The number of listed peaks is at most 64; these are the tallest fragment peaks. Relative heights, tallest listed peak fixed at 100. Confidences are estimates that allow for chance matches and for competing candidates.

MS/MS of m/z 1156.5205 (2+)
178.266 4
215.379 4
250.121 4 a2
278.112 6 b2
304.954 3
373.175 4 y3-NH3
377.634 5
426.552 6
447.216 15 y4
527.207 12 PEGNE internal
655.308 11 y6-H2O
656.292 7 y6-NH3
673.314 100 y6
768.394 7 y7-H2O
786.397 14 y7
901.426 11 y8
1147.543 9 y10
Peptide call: YNPSTSGATDNGFVDIPEGNEK (0.90)
Chemical formula: C98H146N26O39; Matched intensity: 90%; Cleavages seen: 6 of 21

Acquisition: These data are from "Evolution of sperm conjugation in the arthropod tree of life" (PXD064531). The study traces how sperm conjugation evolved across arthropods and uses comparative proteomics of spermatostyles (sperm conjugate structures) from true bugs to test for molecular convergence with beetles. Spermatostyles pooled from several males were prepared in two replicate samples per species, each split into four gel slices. Conditions of this sample: organism: Cuerna striata; material: spermatostyles (pooled from several males); extract: SDS-PAGE gel slice, in-gel tryptic digest; fraction: gel slice 3. Digested with trypsin. Acquired on Orbitrap Fusion Lumos.